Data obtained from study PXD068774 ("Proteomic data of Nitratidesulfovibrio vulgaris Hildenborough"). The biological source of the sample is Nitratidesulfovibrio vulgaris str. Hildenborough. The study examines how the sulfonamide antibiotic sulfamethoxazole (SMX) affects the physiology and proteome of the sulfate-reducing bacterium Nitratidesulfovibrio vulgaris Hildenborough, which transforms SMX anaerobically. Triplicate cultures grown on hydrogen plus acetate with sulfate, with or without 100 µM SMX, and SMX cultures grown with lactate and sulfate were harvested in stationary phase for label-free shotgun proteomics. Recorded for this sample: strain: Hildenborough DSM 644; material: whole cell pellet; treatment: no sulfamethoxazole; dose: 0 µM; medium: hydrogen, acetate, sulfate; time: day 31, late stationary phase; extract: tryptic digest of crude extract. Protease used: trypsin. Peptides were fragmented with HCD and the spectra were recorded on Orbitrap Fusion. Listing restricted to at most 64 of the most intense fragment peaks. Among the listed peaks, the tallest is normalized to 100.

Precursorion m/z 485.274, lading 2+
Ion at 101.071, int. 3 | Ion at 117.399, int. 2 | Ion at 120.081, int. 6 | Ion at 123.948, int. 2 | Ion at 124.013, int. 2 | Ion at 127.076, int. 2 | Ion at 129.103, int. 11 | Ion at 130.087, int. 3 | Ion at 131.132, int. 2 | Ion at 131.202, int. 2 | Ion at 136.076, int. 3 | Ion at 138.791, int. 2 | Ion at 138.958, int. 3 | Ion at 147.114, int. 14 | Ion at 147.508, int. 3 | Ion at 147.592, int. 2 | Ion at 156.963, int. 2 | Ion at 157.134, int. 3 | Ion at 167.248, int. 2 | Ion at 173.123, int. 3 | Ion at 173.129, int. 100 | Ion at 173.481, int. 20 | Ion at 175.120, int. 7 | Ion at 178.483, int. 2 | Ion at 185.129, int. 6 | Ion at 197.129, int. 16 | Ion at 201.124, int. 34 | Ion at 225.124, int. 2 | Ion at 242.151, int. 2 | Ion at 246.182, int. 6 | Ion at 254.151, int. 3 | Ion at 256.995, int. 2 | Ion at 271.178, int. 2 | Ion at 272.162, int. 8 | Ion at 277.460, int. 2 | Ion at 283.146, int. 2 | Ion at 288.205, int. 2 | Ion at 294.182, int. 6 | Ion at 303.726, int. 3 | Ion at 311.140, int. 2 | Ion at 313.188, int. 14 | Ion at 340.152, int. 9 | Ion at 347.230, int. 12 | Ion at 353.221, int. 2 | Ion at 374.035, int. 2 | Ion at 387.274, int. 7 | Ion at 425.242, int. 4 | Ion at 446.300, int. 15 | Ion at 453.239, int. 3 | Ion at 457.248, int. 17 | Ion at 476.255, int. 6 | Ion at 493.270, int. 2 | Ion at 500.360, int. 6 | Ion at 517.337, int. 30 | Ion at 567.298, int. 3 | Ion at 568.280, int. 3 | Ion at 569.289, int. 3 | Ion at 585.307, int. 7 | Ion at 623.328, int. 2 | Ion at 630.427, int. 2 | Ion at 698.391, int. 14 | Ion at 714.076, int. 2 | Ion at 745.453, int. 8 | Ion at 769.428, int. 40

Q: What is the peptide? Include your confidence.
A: SLALQYFK - 99%

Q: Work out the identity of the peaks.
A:
- 147.114: y(1)
- 294.182: y(2)
- 457.248: y(3)
- 585.307: y(4)
- 698.391: y(5)
- 769.428: y(6)
- 201.124: b(2)
- 272.162: b(3)
- 129.103: y(1)-H2O
- 130.087: y(1)-NH3
- 567.298: y(4)-H2O
- 568.280: y(4)-NH3
- 254.151: b(3)-H2O
- 173.129: a(2)
- 157.134: int(LA-CO)
- 185.129: int(LA)
- 242.151: int(LQ)
- 283.146: int(YF-CO)
- 311.140: int(YF)
- 313.188: int(ALQ)
- 476.255: int(ALQY)
- 101.071: imm(Q)
- 120.081: imm(F)
- 136.076: imm(Y)

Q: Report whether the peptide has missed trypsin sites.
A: None were missed.